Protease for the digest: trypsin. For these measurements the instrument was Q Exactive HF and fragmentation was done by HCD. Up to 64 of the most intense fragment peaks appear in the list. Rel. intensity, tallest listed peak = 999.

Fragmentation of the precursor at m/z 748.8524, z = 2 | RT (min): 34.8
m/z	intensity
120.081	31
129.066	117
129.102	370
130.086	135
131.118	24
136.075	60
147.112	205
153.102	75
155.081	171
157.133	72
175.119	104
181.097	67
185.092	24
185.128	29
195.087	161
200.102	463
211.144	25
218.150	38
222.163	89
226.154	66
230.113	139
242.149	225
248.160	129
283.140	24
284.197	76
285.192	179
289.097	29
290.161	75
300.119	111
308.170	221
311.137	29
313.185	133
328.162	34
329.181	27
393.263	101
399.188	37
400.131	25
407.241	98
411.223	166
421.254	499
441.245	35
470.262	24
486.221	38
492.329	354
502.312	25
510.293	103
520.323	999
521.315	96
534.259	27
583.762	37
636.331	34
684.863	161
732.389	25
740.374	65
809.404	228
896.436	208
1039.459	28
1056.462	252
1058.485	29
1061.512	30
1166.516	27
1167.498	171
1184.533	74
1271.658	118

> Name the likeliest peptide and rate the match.
* AGALQC(cam)SPSDVYTK (confident)

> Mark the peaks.
147.11 y1+, 248.16 y2+, 411.22 y3+, 510.29 y4+, 809.40 y7+, 896.44 y8+, 1056.46 y9+, 1184.53 y10+, 129.07 b2+, 200.10 b3+, 313.19 b4+, 441.25 b5+, 129.10 y1-H2O+, 130.09 y1-NH3+, 1166.52 y10-H2O+, 1167.50 y10-NH3+, 583.76 y10-H2O++, 285.19 a4+, 242.15 internal-GAL, 300.12 internal-PSD, 399.19 internal-PSDV, 136.08 Y immonium

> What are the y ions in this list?
y1, y2, y3, y4, y7, y8, y9 and y10.

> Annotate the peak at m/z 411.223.
m/z 411.223: y3+, the last 3 residues (YTK), charge 1+.

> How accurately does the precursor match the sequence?
Using the theoretical m/z of 748.8561, one obtains an error of -5.0 ppm.

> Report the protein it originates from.
Talin-1 (Tln1, P26039), residues 1934 to 1947.